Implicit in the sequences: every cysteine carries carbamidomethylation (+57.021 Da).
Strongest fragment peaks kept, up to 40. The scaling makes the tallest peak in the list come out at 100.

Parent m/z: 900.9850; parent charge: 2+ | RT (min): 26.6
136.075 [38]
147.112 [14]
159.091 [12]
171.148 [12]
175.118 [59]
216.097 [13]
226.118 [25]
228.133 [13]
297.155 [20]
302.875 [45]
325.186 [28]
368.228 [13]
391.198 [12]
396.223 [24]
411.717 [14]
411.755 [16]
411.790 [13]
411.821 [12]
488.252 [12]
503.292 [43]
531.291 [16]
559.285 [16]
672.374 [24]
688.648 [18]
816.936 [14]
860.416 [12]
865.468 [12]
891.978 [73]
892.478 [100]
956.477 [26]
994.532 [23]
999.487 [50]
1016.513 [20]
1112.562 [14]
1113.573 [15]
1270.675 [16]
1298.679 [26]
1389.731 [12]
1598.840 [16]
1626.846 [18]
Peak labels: 136.075 [imm. Y], 175.118 [y(1)], 226.118 [internal-PQ], 228.133 [internal-QV], 297.155 [b(3)], 325.186 [internal-PQV], 368.228 [a(4)], 391.198 [internal-QVY], 396.223 [b(4)], 488.252 [internal-PQVY], 503.292 [y(4)], 531.291 [a(5)], 559.285 [b(5)], 672.374 [b(6)], 816.936 [y(14)^2], 865.468 [y(15)^2], 891.978 [precursor-H2O^2], 892.478 [precursor-H2O^2 isotope], 999.487 [y(9)-NH3], 1016.513 [y(9)], 1112.562 [y(10)-NH3], 1113.573 [y(10)-NH3 isotope], 1270.675 [a(12)], 1298.679 [b(12)], 1626.846 [b(15)]
Match: APQVYILPPPAEQLSR with a sodium ion in place of a proton (+21.982 Da) (unlocalised)
Est. probability: 0.90
Observed mass: 1799.955 Da

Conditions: organism=Mus musculus. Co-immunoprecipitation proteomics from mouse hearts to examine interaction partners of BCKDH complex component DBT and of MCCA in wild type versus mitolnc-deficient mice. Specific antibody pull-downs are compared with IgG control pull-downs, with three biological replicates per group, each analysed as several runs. Proteolysis: trypsin. MS/MS on Q Exactive, fragmentation by HCD.